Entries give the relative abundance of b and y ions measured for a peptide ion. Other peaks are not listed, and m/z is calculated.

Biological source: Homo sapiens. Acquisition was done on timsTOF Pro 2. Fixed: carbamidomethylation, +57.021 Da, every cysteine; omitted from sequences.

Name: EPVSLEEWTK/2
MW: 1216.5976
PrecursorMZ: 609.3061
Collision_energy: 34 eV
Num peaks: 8
434.240 45 y3+
563.282 29 y4+
692.325 100 y5+
784.372 36 b7+
805.409 40 y6+
892.441 24 y7+
991.509 81 y8+
1071.499 23 b9+

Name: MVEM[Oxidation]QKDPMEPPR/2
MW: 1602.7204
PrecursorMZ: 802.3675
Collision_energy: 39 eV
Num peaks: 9
231.116 16 b2+
369.224 63 y3+
507.194 59 b4+
726.360 100 y6+
763.348 38 b6+
841.387 42 y7+
878.375 48 b7+
1097.541 79 y9+
1244.576 83 y10+

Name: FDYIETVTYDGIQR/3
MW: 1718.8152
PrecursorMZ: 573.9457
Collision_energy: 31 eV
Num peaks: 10
263.103 30 b2+
303.178 42 y2+
426.166 40 b3+
473.283 50 y4+
588.310 100 y5+
751.373 99 y6+
769.340 47 b6+
852.421 75 y7+
951.489 71 y8+
969.456 41 b8+

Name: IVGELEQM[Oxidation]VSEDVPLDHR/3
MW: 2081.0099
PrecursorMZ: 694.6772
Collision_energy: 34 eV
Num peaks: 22
312.178 44 y2+
399.224 17 b4+
427.205 29 y3+
490.743 40 y8++
512.308 18 b5+
540.289 33 y4+
637.342 100 y5+
641.350 27 b6+
657.311 45 y11++
721.341 34 y12++
736.410 24 y6+
785.862 23 y13++
842.404 48 y14++
851.437 24 y7+
906.925 26 y15++
916.444 15 b8+
935.436 32 y16++
980.480 22 y8+
984.970 37 y17++
1067.512 19 y9+
1166.580 12 y10+
1346.614 20 b12+

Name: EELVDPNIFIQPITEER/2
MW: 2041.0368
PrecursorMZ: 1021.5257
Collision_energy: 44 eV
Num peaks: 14
304.162 92 y2+
372.177 98 b3+
433.204 68 y3+
471.245 87 b4+
534.252 59 y4+
586.272 39 b5+
744.389 92 y6+
797.368 100 b7+
872.447 83 y7+
910.452 96 b8+
985.531 63 y8+
1057.520 22 b9+
1132.600 41 y9+
1170.604 67 b10+

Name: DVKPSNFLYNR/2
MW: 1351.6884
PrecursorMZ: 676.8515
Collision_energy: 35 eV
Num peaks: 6
452.225 46 y3+
565.309 65 y4+
826.421 44 y6+
913.453 46 y7+
1010.505 100 y8+
1138.600 84 y9+

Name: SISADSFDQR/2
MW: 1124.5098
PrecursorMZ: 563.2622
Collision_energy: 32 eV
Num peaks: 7
303.178 100 y2+
418.204 36 y3+
652.305 34 y5+
767.332 33 y6+
823.347 16 b8+
838.369 30 y7+
925.401 28 y8+

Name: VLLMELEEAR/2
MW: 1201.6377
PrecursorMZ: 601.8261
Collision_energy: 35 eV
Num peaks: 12
246.156 38 y2+
326.244 49 b3+
375.199 31 y3+
504.241 55 y4+
586.327 31 b5+
617.325 52 y5+
746.368 84 y6+
828.454 23 b7+
877.408 100 y7+
957.496 7 b8+
990.492 63 y8+
1103.577 19 y9+

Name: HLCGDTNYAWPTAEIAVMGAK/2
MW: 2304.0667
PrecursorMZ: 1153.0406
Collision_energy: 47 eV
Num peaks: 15
275.171 100 y3+
406.212 74 y4+
411.181 12 b3+
505.280 74 y5+
576.317 51 y6+
583.229 67 b5+
684.277 45 b6+
689.401 10 y7+
798.320 39 b7+
961.383 48 b8+
1032.420 57 b9+
1087.582 48 y11+
1218.500 53 b10+
1273.661 48 y12+
1507.761 57 y14+